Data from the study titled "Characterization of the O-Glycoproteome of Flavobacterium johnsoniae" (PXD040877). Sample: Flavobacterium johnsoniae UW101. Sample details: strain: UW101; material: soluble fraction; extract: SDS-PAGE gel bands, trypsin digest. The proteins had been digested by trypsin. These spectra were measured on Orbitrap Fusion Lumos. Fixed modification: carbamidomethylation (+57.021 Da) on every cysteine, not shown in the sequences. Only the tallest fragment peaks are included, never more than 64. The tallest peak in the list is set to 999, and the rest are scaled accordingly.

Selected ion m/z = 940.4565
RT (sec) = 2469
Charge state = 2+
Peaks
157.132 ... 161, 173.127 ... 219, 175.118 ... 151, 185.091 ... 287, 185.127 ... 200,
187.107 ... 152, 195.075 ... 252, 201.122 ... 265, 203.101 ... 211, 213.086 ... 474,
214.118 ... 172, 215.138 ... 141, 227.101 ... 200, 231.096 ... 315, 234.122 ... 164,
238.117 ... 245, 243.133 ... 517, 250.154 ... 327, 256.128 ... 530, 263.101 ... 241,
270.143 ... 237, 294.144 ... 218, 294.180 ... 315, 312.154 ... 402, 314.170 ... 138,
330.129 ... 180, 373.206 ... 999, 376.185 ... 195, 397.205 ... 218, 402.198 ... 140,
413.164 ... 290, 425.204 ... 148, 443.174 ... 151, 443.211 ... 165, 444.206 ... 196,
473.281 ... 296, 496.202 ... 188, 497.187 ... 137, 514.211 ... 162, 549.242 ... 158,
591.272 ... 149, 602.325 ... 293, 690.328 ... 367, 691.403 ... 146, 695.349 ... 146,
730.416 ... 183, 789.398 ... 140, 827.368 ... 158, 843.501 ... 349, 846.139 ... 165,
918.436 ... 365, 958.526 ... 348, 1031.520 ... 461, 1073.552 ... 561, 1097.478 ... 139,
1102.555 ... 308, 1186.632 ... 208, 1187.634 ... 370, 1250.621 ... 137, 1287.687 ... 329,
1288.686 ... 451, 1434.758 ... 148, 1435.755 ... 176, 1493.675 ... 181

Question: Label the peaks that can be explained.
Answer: y3 +PEK 373.206, y6 +TSE 690.328, y7 +V 789.398, y8 +E 918.436, y9 +I 1031.520, y10 +A 1102.555, b2 +VS 187.107, b3-H2O 256.128, int AIE 314.170, int SEPE 443.174

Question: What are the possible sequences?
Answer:
  VSSLEDFAIEVTSEPEK (99%)

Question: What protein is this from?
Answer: PSP1 domain protein (Fjoh_0891, A5FLK0), residues 331 to 347.

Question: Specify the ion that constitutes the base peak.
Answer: m/z 373.206, ion y3, the last 3 residues (PEK), charge 1+.

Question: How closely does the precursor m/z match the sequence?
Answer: The calculated m/z is 940.4622, so the error is -6.1 ppm.